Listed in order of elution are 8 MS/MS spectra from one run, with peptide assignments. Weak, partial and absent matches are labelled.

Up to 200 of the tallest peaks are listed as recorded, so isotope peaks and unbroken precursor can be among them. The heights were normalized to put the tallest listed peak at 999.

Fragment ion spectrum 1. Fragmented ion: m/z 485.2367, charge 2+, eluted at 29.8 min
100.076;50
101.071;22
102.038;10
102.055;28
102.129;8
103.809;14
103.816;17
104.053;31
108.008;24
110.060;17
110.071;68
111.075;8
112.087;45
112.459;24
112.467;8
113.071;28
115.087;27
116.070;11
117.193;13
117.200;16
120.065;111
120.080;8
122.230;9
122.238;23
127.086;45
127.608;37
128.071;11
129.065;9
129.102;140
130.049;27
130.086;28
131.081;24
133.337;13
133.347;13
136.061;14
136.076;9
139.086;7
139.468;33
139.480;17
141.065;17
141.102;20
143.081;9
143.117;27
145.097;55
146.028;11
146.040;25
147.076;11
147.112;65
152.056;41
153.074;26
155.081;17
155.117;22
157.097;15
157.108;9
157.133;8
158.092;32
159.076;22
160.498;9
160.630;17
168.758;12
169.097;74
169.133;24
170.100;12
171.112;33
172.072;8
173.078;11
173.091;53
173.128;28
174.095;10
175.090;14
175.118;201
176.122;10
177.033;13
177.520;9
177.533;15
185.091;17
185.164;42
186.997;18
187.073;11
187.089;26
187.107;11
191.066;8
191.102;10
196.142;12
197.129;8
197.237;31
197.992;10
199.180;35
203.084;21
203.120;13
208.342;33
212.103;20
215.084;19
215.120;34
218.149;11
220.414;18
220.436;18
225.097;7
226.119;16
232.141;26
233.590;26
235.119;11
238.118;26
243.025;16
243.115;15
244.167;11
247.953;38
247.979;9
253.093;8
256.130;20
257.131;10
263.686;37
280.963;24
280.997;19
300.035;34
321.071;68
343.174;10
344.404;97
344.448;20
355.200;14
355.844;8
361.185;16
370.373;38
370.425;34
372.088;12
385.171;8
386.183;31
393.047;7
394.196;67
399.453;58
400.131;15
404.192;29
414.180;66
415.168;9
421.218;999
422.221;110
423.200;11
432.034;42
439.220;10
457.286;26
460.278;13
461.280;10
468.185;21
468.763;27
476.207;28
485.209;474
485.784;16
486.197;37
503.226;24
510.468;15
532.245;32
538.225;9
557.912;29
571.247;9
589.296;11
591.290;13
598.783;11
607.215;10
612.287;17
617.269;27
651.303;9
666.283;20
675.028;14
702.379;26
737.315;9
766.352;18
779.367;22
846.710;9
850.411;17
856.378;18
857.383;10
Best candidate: IGEVHDGAAT (doubtful, 25%)
Ion assignments: y_1-H2O (102.055); Imm-H (110.071); Imm-H isotope (111.075); y_1 (120.065); a_2 (143.117); b_2 (171.112); y_2-H2O (173.091); y_2-H2O isotope (174.095); y_2 (191.102); y_6 (571.247); b_6 (651.303); b_8 (779.367); b_9 (850.411); y_9 (856.378); y_9 isotope (857.383)

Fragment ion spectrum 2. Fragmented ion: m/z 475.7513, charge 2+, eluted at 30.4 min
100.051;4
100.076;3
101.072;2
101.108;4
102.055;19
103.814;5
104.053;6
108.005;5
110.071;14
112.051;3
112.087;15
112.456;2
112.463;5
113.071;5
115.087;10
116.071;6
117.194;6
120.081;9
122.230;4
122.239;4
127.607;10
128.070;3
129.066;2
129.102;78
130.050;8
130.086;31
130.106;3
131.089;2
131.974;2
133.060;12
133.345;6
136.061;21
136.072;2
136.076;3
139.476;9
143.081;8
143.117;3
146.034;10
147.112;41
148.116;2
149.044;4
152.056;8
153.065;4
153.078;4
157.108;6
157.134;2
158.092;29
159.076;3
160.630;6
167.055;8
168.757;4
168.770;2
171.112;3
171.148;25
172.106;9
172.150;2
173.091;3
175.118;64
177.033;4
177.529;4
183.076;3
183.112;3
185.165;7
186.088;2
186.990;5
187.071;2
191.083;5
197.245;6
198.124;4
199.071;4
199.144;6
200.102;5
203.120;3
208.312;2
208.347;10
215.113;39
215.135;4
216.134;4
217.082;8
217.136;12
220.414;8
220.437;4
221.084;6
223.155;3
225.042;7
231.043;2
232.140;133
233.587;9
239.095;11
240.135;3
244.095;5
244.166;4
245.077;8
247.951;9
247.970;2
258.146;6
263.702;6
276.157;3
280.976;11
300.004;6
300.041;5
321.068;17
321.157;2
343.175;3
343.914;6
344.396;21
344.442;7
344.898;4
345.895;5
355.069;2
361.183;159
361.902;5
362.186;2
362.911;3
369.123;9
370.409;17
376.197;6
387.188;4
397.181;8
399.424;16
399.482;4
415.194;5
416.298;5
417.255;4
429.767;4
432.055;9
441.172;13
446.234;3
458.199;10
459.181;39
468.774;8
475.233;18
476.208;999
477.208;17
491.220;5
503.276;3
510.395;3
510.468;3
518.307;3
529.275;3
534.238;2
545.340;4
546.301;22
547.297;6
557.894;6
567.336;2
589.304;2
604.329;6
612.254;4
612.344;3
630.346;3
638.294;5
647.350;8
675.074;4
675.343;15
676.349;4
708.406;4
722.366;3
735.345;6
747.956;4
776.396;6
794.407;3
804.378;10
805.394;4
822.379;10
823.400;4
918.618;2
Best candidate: no reliable match

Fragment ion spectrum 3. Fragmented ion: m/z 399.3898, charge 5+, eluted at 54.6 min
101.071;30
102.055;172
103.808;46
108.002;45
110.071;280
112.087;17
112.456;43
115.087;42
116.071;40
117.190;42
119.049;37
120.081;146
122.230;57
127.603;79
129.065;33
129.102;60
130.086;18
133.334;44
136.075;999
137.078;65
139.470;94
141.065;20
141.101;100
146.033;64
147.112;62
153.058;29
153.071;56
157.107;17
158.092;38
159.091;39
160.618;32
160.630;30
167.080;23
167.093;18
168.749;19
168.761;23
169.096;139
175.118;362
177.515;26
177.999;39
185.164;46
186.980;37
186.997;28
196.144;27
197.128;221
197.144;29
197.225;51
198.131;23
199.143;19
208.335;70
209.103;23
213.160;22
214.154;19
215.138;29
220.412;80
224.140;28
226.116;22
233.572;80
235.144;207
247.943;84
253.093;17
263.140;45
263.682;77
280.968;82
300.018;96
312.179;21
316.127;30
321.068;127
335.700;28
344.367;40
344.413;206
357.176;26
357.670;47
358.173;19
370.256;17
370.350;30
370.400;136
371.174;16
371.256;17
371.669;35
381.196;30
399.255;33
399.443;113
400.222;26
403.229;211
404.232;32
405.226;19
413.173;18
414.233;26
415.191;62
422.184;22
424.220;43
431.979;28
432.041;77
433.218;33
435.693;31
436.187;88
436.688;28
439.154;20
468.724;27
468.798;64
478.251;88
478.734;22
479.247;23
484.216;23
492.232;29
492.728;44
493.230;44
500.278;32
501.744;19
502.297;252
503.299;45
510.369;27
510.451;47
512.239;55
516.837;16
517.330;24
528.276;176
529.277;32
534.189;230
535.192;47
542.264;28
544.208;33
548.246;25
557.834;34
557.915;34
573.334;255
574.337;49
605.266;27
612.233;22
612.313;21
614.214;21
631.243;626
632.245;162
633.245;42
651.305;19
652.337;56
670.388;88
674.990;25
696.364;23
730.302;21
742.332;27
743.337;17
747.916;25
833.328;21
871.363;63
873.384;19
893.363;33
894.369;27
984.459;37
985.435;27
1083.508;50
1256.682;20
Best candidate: QLAHDGHELVYVPC[Cysteinyl]HR (tentative, 40%)
Ion assignments: a_1 (101.071); Imm-E (102.055); Imm-H (110.071); Imm-R-NH3 (112.087); Imm-Y (136.075); Imm-Y isotope (137.078); y_1-H2O (157.107); y_1-NH3 (158.092); y_1 (175.118); a_2 (214.154); b_2-H2O (224.140); y_2 (312.179); y_4++ (316.127); b_7-H2O++ (371.174); b_7-NH3++ (371.669); b_4-NH3 (433.218); b_8-H2O++ (435.693); b_8-NH3++ (436.187); b_8-NH3++ isotope (436.688); internal DGHE (439.154); b_9-H2O++ (492.232); b_9-NH3++ (492.728); b_9-NH3++ isotope (493.230); y_3 (534.189); y_3 isotope (535.192); b_10-NH3++ (542.264); b_5-NH3 (548.246); b_6-NH3 (605.266); y_4-NH3 (614.214); y_4 (631.243); y_4 isotope (632.245); y_4 2nd isotope (633.245); y_5 (730.302); b_7-NH3 (742.332); b_7-NH3 isotope (743.337); b_8-NH3 (871.363); y_6 (893.363); y_6 isotope (894.369); b_9-NH3 (984.459); b_10-NH3 (1083.508)

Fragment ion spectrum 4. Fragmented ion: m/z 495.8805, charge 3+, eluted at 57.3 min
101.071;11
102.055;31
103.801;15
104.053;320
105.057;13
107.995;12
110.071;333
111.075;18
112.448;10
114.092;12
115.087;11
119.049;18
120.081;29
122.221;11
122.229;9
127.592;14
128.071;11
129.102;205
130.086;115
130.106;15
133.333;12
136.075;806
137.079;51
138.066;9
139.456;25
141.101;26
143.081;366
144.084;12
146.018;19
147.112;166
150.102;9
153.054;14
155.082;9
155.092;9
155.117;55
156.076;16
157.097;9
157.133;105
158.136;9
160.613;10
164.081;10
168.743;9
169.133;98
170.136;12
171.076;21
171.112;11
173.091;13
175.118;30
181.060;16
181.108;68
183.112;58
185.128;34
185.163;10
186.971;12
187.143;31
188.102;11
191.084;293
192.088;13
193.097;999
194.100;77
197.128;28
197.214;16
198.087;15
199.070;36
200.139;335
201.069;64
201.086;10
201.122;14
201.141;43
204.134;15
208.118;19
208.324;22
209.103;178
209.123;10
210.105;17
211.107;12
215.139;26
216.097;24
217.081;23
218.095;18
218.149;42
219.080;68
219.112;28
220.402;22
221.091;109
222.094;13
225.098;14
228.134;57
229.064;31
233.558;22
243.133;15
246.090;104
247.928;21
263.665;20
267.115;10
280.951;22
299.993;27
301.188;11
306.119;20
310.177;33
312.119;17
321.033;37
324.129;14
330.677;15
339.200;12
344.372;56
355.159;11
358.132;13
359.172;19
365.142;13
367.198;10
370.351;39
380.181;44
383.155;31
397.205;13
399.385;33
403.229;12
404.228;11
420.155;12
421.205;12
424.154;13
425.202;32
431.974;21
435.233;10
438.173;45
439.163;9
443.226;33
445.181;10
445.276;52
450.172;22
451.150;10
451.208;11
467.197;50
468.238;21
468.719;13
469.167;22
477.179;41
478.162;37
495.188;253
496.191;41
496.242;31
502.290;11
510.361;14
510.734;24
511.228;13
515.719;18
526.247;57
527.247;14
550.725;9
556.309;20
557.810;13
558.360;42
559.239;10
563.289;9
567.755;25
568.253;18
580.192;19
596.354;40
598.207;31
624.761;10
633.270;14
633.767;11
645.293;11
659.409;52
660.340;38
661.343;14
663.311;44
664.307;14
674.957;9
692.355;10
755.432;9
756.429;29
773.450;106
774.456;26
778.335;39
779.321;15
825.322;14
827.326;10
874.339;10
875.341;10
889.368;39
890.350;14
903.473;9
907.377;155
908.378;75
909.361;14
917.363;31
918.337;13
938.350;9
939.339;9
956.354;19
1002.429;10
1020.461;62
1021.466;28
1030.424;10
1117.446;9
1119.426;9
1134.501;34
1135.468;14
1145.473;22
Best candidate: GYMNIEDHSEYK (confident, 99%)
Molecular formula: C64H92N16O23S; Bonds covered: 9 of 11; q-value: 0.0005; Order taken from the database: G1-Y2, S9-E10
Ion assignments: Imm-E (102.055); Imm-M (104.053); Imm-M isotope (105.057); Imm-H (110.071); Imm-H isotope (111.075); y_1-H2O (129.102); y_1-NH3 (130.086); y_1-H2O isotope (130.106); Imm-Y (136.075); Imm-Y isotope (137.079); y_1 (147.112); a_2 (193.097); a_2 isotope (194.100); internal SE-H2O (199.070); internal NI-CO (200.139); internal IE-CO (215.139); internal SE (217.081); internal MN-CO (218.095); b_2 (221.091); b_2 isotope (222.094); internal HS (225.098); internal NI (228.134); internal IE (243.133); internal MN (246.090); y_2 (310.177); internal MNI (359.172); y_3-H2O (421.205); y_7-H2O++ (445.181); internal EDHS (469.167); y_8++ (510.734); y_4 (526.247); y_4 isotope (527.247); y_9-NH3++ (559.239); y_9++ (567.755); y_9++ isotope (568.253); y_10-NH3++ (624.761); y_10++ (633.270); y_10++ isotope (633.767); y_5-H2O (645.293); y_5 (663.311); y_6 (778.335); y_7-H2O (889.368); y_7-NH3 (890.350); y_7 (907.377); y_7 isotope (908.378); y_8 (1020.461); y_8 isotope (1021.466); y_9 (1134.501)

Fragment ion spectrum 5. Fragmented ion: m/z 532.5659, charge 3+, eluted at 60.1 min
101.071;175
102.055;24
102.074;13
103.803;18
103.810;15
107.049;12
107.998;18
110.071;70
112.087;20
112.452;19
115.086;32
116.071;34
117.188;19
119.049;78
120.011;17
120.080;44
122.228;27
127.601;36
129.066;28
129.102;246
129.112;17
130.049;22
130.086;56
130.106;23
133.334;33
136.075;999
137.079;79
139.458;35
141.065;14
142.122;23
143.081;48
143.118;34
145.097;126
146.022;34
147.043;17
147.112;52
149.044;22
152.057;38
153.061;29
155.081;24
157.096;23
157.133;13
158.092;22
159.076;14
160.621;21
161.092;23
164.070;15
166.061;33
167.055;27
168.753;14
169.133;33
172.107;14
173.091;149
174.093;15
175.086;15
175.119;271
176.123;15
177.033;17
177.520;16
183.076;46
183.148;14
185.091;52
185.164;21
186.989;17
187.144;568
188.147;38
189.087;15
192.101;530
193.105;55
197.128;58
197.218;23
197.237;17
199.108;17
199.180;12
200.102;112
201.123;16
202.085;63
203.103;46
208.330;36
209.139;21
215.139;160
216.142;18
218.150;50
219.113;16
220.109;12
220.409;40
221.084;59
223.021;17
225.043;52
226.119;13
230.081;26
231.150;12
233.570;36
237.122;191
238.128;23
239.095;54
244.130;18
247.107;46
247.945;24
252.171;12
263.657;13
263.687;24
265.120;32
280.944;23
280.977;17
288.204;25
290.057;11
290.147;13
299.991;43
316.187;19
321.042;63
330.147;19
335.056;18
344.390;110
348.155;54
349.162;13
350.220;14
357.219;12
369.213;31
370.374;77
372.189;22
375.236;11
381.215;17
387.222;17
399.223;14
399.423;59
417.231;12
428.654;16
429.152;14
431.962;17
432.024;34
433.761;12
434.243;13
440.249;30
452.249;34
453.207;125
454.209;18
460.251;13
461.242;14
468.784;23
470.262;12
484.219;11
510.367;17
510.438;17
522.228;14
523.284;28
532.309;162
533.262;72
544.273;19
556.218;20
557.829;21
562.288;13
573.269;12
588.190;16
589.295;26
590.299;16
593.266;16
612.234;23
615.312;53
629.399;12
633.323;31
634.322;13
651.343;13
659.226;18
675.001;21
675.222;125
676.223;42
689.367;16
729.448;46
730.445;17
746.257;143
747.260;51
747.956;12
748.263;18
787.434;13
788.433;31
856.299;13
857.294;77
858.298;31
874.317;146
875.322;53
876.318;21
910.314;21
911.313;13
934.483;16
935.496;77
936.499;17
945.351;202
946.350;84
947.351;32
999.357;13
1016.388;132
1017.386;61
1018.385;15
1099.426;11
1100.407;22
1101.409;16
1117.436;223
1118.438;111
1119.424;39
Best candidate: YTTITAAQAC[Cysteinyl]YDR (fairly confident, 90%)
Molecular formula: C66H102N18O24S2; Bonds covered: 10 of 12; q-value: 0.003; Order taken from the database: Y1-T2, T3-I4
Ion assignments: Imm-Q (101.071); Imm-Q isotope (102.074); Imm-R-NH3 (112.087); Imm-R (129.112); Imm-Y (136.075); Imm-Y isotope (137.079); y_1-NH3 (158.092); y_1 (175.119); y_1 isotope (176.123); internal TAA-H2O (226.119); a_2 (237.122); a_2 isotope (238.128); internal TAA (244.130); b_2-H2O (247.107); b_2 (265.120); y_2 (290.147); internal TTI (316.187); b_3-H2O (348.155); b_3-H2O isotope (349.162); internal TAAQ (372.189); internal TITA (387.222); internal TTIT (417.231); y_6-H2O++ (428.654); y_6-H2O++ isotope (429.152); y_3 (453.207); y_3 isotope (454.209); b_4-H2O (461.242); b_5-H2O (562.288); b_6-H2O (633.323); b_6-H2O isotope (634.322); y_4 (675.222); y_4 isotope (676.223); y_5 (746.257); y_5 isotope (747.260); y_5 2nd isotope (748.263); y_6-H2O (856.299); y_6-NH3 (857.294); y_6-NH3 isotope (858.298); y_6 (874.317); y_6 isotope (875.322); y_6 2nd isotope (876.318); y_7 (945.351); y_7 isotope (946.350); y_7 2nd isotope (947.351); y_8-NH3 (999.357); y_8 (1016.388); y_8 isotope (1017.386); y_8 2nd isotope (1018.385); y_9-H2O (1099.426); y_9-NH3 (1100.407); y_9-NH3 isotope (1101.409); y_9 (1117.436); y_9 isotope (1118.438)

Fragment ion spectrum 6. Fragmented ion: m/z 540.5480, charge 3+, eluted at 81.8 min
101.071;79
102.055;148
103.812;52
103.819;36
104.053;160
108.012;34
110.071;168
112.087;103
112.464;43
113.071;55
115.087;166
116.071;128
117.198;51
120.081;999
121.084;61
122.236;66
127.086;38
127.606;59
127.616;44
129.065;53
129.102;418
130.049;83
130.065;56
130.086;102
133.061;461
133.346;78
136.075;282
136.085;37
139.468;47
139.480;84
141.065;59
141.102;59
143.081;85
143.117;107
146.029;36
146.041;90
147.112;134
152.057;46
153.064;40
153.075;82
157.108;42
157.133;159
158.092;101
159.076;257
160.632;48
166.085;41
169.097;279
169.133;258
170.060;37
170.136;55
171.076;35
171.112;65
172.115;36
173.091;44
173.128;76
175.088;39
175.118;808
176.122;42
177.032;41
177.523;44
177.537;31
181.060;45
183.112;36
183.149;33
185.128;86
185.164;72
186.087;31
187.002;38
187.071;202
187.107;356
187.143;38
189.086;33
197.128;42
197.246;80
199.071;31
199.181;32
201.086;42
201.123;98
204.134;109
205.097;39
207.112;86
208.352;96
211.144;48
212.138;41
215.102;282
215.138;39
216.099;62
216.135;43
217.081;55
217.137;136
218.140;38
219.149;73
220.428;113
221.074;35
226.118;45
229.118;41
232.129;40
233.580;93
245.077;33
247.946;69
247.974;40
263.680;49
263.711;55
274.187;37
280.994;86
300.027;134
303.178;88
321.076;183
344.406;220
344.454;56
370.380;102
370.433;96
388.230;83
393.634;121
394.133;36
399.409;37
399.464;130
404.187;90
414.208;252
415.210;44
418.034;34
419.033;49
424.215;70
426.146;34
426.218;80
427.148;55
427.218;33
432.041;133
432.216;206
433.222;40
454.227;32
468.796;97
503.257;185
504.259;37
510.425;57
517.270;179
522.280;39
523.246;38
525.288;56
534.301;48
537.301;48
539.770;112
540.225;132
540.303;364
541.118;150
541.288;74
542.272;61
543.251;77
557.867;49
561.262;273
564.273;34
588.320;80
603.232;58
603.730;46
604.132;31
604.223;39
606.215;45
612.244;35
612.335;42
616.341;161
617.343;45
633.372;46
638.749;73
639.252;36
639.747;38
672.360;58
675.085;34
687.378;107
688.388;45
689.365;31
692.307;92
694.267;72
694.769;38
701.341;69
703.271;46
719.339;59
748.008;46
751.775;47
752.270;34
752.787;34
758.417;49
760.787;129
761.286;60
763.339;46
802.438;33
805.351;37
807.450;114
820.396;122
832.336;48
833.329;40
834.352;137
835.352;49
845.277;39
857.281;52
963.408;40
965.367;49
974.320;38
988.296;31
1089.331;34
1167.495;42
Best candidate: VDEAGFEAAMEEQR + a calcium ion in place of two protons (+37.947 Da) (site open) (fairly confident, 90%)
Ion assignments: Imm-Q (101.071); Imm-E (102.055); Imm-M (104.053); Imm-R-NH3 (112.087); Imm-F (120.081); Imm-F isotope (121.084); y_1-H2O (157.108); y_1-NH3 (158.092); y_1 (175.118); y_1 isotope (176.122); a_2 (187.107); b_2 (215.102); y_2 (303.178); y_3-H2O (414.208); y_3-H2O isotope (415.210); y_3 (432.216); y_3 isotope (433.222); y_4-H2O (543.251); y_4 (561.262); y_10++ (603.232); y_10++ isotope (603.730); y_11++ (638.749); y_11++ isotope (639.252); y_5 (692.307); y_12-H2O++ (694.267); y_12-H2O++ isotope (694.769); y_12++ (703.271); y_13-H2O++ (751.775); y_13-H2O++ isotope (752.270); y_13++ (760.787); y_13++ isotope (761.286); y_6 (763.339)

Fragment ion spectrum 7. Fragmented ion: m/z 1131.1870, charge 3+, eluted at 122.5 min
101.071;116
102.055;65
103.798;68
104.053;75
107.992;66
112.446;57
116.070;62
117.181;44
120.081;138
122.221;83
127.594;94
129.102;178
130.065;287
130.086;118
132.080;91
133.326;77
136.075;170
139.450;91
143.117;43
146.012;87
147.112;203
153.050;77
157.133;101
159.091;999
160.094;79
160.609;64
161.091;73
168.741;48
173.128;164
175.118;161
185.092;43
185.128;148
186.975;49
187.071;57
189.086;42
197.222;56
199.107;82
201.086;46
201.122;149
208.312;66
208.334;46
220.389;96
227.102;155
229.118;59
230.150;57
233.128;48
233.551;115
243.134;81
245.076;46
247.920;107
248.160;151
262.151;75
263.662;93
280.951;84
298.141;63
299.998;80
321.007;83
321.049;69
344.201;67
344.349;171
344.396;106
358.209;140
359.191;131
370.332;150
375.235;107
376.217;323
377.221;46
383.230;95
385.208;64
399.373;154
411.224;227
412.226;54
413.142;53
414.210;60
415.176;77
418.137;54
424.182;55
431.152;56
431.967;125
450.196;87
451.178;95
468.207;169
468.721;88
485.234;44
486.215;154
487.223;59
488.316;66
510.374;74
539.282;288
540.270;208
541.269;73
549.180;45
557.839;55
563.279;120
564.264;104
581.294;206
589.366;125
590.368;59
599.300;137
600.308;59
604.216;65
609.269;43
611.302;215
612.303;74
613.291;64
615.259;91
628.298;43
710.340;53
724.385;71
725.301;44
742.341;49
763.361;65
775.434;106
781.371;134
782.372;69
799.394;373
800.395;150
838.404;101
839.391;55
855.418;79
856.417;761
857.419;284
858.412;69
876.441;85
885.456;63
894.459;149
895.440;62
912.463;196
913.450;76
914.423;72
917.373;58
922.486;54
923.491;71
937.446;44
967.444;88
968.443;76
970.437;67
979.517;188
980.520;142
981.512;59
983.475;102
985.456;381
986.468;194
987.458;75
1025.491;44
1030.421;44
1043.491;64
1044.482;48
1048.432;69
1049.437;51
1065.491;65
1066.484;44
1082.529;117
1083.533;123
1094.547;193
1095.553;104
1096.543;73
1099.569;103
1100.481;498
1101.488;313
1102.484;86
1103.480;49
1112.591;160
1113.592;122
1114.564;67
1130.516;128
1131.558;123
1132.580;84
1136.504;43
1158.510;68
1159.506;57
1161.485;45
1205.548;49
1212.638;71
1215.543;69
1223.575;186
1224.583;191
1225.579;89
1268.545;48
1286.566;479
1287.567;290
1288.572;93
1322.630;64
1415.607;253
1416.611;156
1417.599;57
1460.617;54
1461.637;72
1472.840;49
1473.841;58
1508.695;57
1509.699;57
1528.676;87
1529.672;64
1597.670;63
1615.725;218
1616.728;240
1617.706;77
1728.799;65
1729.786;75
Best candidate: STPEAIEAIMDGM[Oxidation]NWLSLEWDEGPYYQTK picked at isotope +1 (tentative, 40%); alternatively STPEAIEAIMDGMNW[Oxidation]LSLEWDEGPYYQTK picked at isotope +1 (doubtful, 35%); alternatively STPEAIEAIM[Oxidation]DGMNWLSLEWDEGPYYQTK picked at isotope +1 (doubtful, 10%)
Positional isomers that this scan does not fully resolve.
Ion assignments (best match): Imm-Q (101.071); Imm-E (102.055); Imm-M (104.053); y_2-NH3++ (116.070); y_1-H2O (129.102); y_1-NH3 (130.086); Imm-Y (136.075); y_1 (147.112); internal AI-CO (157.133); Imm-W (159.091); Imm-W isotope (160.094); a_2 (161.091); internal LS-CO (173.128); internal AI (185.128); internal EG (187.071); b_2 (189.086); internal TP (199.107); internal EA (201.086); internal LS (201.122); internal PE (227.102); y_2-H2O (230.150); internal IE (243.134); internal DE (245.076); y_2 (248.160); y_3-H2O (358.209); y_3-NH3 (359.191); y_3 (376.217); y_3 isotope (377.221); internal AIEA (385.208); internal PEAI (411.224); internal PEAI isotope (412.226); internal EWD-H2O (413.142); internal NWL (414.210); b_4 (415.176); internal PYY (424.182); internal EWD (431.152); b_5-H2O (468.207); b_5 (486.215); b_5 isotope (487.223); y_4 (539.282); b_6-H2O (581.294); b_6 (599.300); b_6 isotope (600.308); internal PEAIEA (611.302); internal PEAIEA isotope (612.303); b_7-H2O (710.340); b_8-H2O (781.371); b_8-H2O isotope (782.372); b_8 (799.394); b_8 isotope (800.395); y_7-H2O (838.404); y_7-NH3 (839.391); y_7 (856.417); y_7 isotope (857.419); b_9-H2O (894.459); b_9 (912.463); y_8-H2O (967.444); y_8-H2O isotope (968.443); y_8 (985.456); y_8 isotope (986.468); b_10-H2O (1025.491); b_10 (1043.491); y_9 (1100.481); y_9 isotope (1101.488); y_9 2nd isotope (1102.484); y_9 3rd isotope (1103.480); b_11 (1158.510); b_11 isotope (1159.506); b_12 (1215.543); y_10-H2O (1268.545); y_10 (1286.566); y_10 isotope (1287.567); y_10 2nd isotope (1288.572); y_11 (1415.607); y_11 isotope (1416.611); y_12 (1528.676); y_12 isotope (1529.672); y_13 (1615.725); y_13 isotope (1616.728); y_14 (1728.799)

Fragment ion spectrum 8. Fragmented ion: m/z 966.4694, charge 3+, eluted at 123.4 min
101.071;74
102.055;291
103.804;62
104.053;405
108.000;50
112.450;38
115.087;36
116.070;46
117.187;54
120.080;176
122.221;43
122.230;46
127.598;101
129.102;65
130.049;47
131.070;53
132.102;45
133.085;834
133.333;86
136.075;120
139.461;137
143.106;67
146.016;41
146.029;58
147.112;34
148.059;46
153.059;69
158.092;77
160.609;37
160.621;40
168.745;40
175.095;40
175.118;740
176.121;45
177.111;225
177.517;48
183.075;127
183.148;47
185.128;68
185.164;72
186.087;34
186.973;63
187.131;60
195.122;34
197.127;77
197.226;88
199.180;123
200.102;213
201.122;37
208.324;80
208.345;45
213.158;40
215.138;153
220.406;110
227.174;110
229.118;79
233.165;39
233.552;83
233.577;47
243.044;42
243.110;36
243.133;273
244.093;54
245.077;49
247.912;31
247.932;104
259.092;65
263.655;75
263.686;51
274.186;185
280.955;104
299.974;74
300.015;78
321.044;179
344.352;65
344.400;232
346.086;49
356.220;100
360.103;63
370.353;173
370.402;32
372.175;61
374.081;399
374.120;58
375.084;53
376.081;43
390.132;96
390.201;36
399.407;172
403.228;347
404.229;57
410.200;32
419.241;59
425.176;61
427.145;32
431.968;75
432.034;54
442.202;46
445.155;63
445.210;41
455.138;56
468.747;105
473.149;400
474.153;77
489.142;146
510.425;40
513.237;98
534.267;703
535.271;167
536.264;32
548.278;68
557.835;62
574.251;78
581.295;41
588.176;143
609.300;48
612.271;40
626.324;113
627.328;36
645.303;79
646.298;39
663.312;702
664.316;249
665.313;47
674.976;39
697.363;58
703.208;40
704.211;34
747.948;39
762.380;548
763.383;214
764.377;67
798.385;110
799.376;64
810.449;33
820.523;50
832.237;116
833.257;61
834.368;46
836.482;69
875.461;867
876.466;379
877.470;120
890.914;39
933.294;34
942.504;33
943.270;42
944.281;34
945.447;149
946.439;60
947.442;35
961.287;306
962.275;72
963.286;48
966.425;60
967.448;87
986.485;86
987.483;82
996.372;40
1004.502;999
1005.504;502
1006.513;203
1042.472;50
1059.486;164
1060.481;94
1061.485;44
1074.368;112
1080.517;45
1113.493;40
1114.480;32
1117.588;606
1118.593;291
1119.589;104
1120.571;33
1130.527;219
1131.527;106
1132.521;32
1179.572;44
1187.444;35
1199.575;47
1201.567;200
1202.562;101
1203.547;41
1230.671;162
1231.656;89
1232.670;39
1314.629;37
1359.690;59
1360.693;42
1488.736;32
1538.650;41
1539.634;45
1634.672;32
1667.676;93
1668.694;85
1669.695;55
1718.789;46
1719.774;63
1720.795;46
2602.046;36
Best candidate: IVFLNKCDM[Oxidation]VDDEELLELVEMEVR (fairly confident, 90%)
Molecular formula: C125H205N29O43S3; Bonds covered: 12 of 23; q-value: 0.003; Order taken from the database: I1-V2, F3-M9, V10-E14
Ion assignments: Imm-E (102.055); Imm-M (104.053); Imm-F (120.080); y_1-NH3 (158.092); y_1 (175.118); y_1 isotope (176.121); a_2 (185.164); internal LL-CO (199.180); internal VE-CO (201.122); b_2 (213.158); internal EL-CO (215.138); internal LL (227.174); internal VE (229.118); internal EL (243.133); internal DE (245.077); internal EE (259.092); y_2 (274.186); internal DDE (360.103); internal EEL (372.175); internal DEE (374.120); internal EME (390.132); y_3 (403.228); y_3 isotope (404.229); internal DDEE (489.142); y_4 (534.267); y_4 isotope (535.271); b_10-H2O++ (581.295); y_5-H2O (645.303); y_5 (663.312); y_5 isotope (664.316); y_6 (762.380); y_6 isotope (763.383); b_14++ (834.368); y_7 (875.461); y_7 isotope (876.466); y_7 2nd isotope (877.470); b_15++ (890.914); y_8-H2O (986.485); y_8-H2O isotope (987.483); y_8 (1004.502); y_8 isotope (1005.504); y_8 2nd isotope (1006.513); b_9 (1080.517); y_9 (1117.588); y_9 isotope (1118.593); y_9 2nd isotope (1119.589); y_10 (1230.671)

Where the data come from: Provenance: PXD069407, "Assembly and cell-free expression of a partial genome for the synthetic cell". A multicistronic plasmid carrying several genes relevant to a synthetic cell, forming a partial minimal genome, was expressed in the recombinant PURE cell-free system. Sample details: material: cell-free expression reaction (PURE system); time: 16 h at 37 °C; extract: tryptic digest. Digestion of the proteins employed trypsin. The data come from Q Exactive.